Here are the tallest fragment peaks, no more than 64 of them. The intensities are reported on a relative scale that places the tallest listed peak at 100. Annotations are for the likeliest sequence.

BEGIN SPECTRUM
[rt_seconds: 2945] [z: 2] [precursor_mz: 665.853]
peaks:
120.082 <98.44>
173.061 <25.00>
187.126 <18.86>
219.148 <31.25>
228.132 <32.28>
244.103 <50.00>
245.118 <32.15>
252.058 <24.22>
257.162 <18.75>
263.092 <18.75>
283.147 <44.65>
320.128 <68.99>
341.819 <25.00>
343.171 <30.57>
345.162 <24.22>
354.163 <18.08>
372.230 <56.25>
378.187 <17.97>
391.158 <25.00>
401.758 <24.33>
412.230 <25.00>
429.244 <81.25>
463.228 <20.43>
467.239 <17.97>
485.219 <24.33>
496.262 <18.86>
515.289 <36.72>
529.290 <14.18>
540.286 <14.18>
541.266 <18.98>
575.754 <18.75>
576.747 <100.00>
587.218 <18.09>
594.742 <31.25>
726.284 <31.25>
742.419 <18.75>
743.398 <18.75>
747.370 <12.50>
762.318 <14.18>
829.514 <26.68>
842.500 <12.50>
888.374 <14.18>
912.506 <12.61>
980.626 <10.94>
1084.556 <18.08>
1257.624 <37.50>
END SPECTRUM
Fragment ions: 372.230 [y3 +PQK], 429.244 [y4 +G], 742.419 [y7 +LAE], 912.506 [y9 +AV], 1084.556 [y11 +DG], 257.162 [y2-H2O], 540.286 [y5-H2O], 541.266 [y5-NH3], 412.230 [y8-H2O^2+], 219.148 [a2], 228.132 [int GAV], 391.158 [int FDGA], 120.082 [F immonium]
Putative peptide: VFDGAVLAEGPQK
Conf.: 0.90
Could also be: none
Matched intensity: 33%
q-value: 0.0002
Protein's organism: Corynebacterium glutamicum
Precursor neutral mass: 1329.691 Da
Order not fixed by the main ion series: V1-F2, D3-G4, A5-V6, L7-E9, P11-K13

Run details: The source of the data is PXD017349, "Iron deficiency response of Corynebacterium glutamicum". organism=Corynebacterium glutamicum ATCC 13032. Sample conditions: strain: ATCC 13032; genotype: wild type; material: cells; medium: glucose minimal medium; time: late exponential phase; treatment: regular iron; dose: 36 µM iron. Protein cleavage by trypsin. Data acquired on TripleTOF 6600.